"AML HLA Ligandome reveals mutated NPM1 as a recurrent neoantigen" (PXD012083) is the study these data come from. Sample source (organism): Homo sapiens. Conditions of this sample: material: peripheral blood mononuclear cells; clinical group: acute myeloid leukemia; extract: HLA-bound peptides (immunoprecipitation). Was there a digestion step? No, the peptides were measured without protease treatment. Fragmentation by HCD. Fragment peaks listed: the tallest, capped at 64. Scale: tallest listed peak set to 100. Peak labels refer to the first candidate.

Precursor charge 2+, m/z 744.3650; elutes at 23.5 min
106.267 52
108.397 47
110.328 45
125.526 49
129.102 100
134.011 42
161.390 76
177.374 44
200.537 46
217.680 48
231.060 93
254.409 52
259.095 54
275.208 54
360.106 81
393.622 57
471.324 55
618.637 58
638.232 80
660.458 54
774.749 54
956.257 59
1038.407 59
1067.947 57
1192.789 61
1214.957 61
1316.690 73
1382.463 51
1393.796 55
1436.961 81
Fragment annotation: y2 +KK at 275.208, y4 +PV at 471.324, b2 +DD at 231.060, b3 +E at 360.106, y1-H2O at 129.102
Putative peptide: DDEEAEEKAPVKK
ID confidence: 90%
Modified residues: none
Elemental formula: C62H102N16O26
Precursor error: +0.2 ppm
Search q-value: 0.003
Protein match: Nucleophosmin (NPM1, P06748)
Taxon: Homo sapiens